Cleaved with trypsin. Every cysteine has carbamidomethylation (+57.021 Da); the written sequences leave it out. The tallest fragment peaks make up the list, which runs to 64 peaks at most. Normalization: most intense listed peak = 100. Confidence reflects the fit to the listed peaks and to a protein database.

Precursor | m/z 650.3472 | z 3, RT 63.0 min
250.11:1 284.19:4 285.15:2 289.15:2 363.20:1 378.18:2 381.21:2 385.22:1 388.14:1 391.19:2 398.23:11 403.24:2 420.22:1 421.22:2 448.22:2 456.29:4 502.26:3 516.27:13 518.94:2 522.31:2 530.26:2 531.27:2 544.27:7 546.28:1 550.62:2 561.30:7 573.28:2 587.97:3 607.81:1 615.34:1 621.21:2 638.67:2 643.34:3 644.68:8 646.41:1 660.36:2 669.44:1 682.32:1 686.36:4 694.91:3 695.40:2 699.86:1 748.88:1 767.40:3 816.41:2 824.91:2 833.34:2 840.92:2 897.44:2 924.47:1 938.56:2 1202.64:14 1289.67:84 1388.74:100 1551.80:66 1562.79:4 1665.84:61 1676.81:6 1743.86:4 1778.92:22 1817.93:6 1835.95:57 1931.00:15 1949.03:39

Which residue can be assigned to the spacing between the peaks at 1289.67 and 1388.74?
The match is valine (V): gap 99.07, residue mass 99.07.

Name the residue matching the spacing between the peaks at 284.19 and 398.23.
The gap comes to 114.04. The residue that fits is asparagine (N), residue mass 114.04.

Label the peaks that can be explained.
ion	m/z
y12	1388.74
y11	1289.67
y13	1551.80
y14	1665.84
y16	1835.95
precursor	1949.03
y15	1778.92
y10	1202.64
b4	398.23
precursor-NH3^3+	644.68
b5-NH3	544.27
b5	561.30
y16-H2O	1817.93
y4	456.29
b3	284.19
y12-NH3^2+	686.36
y13-H2O^2+	767.40
b6-NH3	643.34
b6	660.36
internal FRV	403.24
y14-NH3^2+	824.91
internal GLN	285.15
y8-NH3	938.56
b4-NH3	381.21

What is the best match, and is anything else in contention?
- IGLNYVSCSPFRVPIAR, 99%

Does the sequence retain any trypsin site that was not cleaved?
1 in total, after R12.

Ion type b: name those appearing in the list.
b3, b4, b5 and b6.

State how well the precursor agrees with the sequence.
Against the calculated m/z of 650.3524, the error is -8.0 ppm.